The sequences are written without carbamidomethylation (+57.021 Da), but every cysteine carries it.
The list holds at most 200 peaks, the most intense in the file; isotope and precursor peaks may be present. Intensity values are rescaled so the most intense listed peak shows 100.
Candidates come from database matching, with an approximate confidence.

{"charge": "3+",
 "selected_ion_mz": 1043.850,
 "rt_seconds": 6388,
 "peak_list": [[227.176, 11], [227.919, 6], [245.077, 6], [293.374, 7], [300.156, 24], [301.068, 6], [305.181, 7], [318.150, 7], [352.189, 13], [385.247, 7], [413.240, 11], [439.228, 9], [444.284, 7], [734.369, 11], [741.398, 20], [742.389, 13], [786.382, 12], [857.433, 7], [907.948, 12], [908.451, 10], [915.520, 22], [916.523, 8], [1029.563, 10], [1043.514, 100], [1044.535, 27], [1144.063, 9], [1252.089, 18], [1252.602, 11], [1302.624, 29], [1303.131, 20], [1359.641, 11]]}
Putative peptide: LLGELTSEEETITACVSALQHLSAHYTR, probability 0.90
Calculated monoisotopic mass: 3128.5448 Da
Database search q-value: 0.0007
Species: Myxococcus xanthus
Peak identities:
- b2, 227.176
- internal-LGE, 300.156
- a4, 385.247
- b4, 413.240
- y3, 439.228
- y6, 734.369
- y15^2, 857.433
- y16^2, 907.948
- y16^2 iso1, 908.451
- y20^2, 1144.063
- y22^2, 1252.089
- y23^2, 1302.624
- y23^2 iso1, 1303.131

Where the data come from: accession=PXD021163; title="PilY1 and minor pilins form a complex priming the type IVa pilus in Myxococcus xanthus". Taxon: Myxococcus xanthus DK 1622. Experimental condition: strain: DK1622 derivative. enzyme=trypsin. Instrument used: Q Exactive.